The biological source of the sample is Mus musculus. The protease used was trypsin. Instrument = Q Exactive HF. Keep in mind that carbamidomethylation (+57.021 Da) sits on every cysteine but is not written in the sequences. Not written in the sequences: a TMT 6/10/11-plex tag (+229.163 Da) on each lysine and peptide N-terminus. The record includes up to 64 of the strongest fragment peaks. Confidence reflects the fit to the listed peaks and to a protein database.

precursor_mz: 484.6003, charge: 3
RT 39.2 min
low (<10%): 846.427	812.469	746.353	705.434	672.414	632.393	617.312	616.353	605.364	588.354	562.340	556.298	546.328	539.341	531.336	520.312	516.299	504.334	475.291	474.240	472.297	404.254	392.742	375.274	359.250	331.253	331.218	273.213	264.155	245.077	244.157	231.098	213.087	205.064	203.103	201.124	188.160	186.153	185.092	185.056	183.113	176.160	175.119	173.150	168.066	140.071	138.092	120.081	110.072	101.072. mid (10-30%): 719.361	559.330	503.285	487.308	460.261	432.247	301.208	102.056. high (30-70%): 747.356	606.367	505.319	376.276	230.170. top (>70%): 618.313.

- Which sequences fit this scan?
  AMADEVTEK
Match probability: 99%

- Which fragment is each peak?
  y1 376.276 | y2 505.319 | y3 606.367 | y4 705.434 | b1 301.208 | b2 432.247 | b3 503.285 | b4 618.313 | b5 747.356 | b6 846.427 | y1-NH3 359.250 | y2-H2O 487.308 | y2-H2O(2+) 244.157 | y3-H2O 588.354 | a1 273.213 | a2 404.254 | a3 475.291 | a5 719.361 | VT-H2O internal 183.113 | VT internal 201.124 | TE-CO internal 203.103 | TE-H2O internal 213.087 | TE internal 231.098 | DE internal 245.077 | imm E 102.056 | tag ion 230.170

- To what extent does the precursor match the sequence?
  Error in ppm: +3.3 (calculated m/z 484.5987).